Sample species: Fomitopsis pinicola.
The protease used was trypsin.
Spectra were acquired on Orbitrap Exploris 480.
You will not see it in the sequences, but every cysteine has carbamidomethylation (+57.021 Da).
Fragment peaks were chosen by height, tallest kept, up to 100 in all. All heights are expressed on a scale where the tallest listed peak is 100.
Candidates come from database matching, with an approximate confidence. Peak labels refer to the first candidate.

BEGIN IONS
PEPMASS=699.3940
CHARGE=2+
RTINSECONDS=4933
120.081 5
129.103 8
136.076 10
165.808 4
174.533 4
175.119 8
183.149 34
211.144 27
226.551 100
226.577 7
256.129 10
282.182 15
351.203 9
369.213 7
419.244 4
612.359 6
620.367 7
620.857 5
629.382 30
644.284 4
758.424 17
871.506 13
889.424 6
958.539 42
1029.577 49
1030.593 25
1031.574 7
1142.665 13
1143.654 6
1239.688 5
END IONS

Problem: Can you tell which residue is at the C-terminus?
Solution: Arginine (R)

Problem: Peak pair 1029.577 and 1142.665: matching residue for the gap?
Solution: The difference is 113.088, which corresponds to leucine or isoleucine (L/I), residue mass 113.084.

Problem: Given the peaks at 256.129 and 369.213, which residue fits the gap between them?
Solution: Observed difference: 113.084. Matching residue: leucine or isoleucine (L/I). Residue mass: 113.084.

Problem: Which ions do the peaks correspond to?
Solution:
175.119 → y1 +R
419.244 → y3 +ML
629.382 → y5 +PI
758.424 → y6 +E
871.506 → y7 +L
958.539 → y8 +S
1029.577 → y9 +A
1142.665 → y10 +L
620.367 → y11^2 +P
256.129 → b3 +SAP
369.213 → b4 +L
612.359 → y5-17
351.203 → b4-18
183.149 → int PL-28
211.144 → int PL
282.182 → int APL

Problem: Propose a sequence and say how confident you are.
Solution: SAPLASLEPIMLR (prob. 99%)

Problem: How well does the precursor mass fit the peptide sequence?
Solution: Calculation gives m/z 699.3947, hence an error of -1.0 ppm.